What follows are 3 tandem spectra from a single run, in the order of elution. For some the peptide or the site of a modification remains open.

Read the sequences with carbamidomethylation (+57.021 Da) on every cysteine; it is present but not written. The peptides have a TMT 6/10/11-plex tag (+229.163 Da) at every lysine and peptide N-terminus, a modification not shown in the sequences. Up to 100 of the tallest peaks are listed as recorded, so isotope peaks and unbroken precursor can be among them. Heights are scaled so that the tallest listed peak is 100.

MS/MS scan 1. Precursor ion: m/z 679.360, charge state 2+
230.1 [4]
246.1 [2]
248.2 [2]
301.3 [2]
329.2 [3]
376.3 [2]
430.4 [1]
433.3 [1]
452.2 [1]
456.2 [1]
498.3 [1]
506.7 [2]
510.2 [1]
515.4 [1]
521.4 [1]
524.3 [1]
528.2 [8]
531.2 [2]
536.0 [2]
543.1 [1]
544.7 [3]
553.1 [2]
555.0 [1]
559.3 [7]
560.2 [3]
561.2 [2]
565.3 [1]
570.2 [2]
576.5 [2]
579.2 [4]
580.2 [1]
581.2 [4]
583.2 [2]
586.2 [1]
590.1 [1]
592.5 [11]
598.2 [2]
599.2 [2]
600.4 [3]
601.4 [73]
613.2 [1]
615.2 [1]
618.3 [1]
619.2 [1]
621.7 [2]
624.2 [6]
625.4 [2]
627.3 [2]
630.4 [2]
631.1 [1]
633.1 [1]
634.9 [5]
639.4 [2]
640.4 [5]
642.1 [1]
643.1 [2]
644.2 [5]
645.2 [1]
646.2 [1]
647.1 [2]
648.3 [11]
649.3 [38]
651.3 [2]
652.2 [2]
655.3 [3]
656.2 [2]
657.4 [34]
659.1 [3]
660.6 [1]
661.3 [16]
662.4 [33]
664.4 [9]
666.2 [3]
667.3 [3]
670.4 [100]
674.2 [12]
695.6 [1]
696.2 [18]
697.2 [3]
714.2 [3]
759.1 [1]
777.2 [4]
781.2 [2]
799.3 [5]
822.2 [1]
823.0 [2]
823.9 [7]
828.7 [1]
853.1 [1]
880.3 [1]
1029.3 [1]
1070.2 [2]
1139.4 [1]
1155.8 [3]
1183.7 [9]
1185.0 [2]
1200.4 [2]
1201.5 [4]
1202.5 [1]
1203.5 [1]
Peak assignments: b1 329.2, b3 559.3, b3 iso1 560.2, y6-H2O 644.2, y6-H2O iso1 645.2, y6 662.4, precursor-H2O 2+ 670.4, b4 696.2, b4 iso1 697.2, y7 799.3, b9 1183.7
Best candidate: VTEDTSSVLR with a sodium ion in place of a proton (+21.982 Da) (unlocalised)
Match confidence: 90%
Alternative assignments: none
Measured neutral mass: 1356.705 Da

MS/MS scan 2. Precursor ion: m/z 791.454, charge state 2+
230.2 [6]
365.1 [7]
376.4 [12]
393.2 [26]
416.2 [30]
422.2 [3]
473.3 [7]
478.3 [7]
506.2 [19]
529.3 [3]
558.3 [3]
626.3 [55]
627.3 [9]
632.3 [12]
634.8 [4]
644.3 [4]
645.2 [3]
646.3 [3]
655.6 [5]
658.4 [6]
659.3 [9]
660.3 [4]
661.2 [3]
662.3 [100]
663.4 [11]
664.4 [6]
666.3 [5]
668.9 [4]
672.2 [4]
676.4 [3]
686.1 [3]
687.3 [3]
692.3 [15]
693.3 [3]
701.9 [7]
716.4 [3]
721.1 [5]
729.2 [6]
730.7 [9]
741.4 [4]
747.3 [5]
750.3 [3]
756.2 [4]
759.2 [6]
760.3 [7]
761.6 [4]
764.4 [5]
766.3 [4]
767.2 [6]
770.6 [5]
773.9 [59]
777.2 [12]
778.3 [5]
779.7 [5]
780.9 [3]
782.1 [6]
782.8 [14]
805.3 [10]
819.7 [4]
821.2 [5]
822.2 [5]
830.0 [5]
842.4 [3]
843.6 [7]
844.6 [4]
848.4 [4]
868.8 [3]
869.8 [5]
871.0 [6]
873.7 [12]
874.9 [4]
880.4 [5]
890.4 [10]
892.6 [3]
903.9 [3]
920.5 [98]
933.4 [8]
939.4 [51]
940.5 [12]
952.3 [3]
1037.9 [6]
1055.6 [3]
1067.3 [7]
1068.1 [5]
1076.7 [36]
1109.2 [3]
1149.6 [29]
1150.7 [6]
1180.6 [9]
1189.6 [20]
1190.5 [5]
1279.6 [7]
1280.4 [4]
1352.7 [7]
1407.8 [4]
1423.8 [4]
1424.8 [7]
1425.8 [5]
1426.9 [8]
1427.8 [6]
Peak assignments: a1 365.1, b1 393.2, a2 478.3, b2 506.2, y5-H2O 644.3, y5 662.3, y5 iso1 663.4, b3 692.3, b3 iso1 693.3, b4 805.3, y7 890.4, b5 920.5, y8 1076.7, b7 1180.6, y9 1189.6, y9 iso1 1190.5, b8 1279.6, b8 iso1 1280.4, b9 1407.8
Best candidate: YIWIDFLVQR
Match confidence: 99%
Alternative assignments: none
Mods: only the fixed ones | Molecular formula: C75[13C]4H117N16[15N]O17 | Explained intensity: 38% | Measured neutral mass: 1580.893 Da | Peptide ends: one end was not made by the enzyme

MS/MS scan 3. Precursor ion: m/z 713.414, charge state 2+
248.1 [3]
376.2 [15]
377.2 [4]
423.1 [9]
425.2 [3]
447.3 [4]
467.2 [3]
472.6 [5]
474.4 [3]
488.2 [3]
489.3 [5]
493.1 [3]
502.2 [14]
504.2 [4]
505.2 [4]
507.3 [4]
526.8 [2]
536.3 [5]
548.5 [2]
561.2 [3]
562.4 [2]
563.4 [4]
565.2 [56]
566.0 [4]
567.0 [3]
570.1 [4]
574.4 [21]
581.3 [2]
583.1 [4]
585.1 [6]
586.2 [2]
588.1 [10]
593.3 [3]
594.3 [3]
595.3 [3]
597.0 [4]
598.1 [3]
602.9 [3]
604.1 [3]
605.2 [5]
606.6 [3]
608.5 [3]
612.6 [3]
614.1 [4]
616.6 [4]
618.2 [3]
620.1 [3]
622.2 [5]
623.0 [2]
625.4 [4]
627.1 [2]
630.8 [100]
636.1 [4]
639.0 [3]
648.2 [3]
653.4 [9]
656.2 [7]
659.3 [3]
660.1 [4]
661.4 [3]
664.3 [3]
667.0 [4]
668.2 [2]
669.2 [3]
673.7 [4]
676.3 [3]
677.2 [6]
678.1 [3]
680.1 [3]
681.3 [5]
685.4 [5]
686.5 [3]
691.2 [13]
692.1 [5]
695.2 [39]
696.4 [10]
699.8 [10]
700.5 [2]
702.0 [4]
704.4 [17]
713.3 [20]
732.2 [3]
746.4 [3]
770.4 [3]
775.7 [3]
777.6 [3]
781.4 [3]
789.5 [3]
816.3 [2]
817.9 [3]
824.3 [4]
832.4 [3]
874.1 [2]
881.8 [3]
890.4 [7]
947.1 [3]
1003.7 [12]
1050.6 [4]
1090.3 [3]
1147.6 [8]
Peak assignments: y4 423.1, y5 536.3, precursor-H2O 2+ 704.4, y7 770.4, b6 890.4, b7 1003.7, b9 1147.6
Best candidate: EILASFISGLF
Match confidence: 75%
Alternative assignments: other (confidence 25%)
Measured neutral mass: 1424.813 Da

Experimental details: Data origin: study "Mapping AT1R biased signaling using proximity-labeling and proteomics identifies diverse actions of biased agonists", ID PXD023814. The sample under study is from Homo sapiens. Conditions of this sample: material: cells (streptavidin-enriched proximity-labeled proteins); genotype: doxycycline-inducible AT1R-APEX overexpression; extract: biotin-streptavidin enrichment; method: TMT multiplexed labeling, Orbitrap. Proteins were subjected to digestion with trypsin. Fragmentation technique: CID. Fragment m/z values are accurate only to about 0.5.